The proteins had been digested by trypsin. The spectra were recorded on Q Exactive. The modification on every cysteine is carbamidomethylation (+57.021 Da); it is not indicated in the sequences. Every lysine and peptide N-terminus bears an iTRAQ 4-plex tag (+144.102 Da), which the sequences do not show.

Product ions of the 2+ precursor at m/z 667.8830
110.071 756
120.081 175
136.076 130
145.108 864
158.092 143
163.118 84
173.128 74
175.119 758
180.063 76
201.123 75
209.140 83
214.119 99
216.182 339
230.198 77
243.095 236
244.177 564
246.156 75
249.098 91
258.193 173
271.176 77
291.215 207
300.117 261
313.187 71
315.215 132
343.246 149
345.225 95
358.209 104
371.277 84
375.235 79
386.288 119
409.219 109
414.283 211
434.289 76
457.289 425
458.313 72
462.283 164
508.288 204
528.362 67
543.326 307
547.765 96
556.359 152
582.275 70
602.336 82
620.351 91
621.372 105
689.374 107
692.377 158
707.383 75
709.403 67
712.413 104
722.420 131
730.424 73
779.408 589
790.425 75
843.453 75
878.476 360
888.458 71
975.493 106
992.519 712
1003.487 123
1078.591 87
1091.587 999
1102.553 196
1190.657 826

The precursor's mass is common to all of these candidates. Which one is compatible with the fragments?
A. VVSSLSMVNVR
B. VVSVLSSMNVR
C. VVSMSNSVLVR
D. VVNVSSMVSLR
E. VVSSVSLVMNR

Result: D, VVNVSSMVSLR. b and y ions with a match: 5 for A, 5 for B, 5 for C, 12 for D and 5 for E.

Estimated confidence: very strong
Peaks accounted for: 175.119 -> y1, 375.235 -> y3, 692.377 -> y6, 779.408 -> y7, 878.476 -> y8, 992.519 -> y9, 1091.587 -> y10, 244.177 -> b1, 343.246 -> b2, 457.289 -> b3, 556.359 -> b4, 730.424 -> b6, 158.092 -> y1-NH3, 271.176 -> y2-NH3, 358.209 -> y3-NH3, 975.493 -> y9-NH3, 712.413 -> b6-H2O, 843.453 -> b7-H2O, 216.182 -> a1, 528.362 -> a4, 173.128 -> internal SL-CO, 201.123 -> internal SL, 214.119 -> internal VN, 313.187 -> internal VNV, 145.108 -> cleaved tag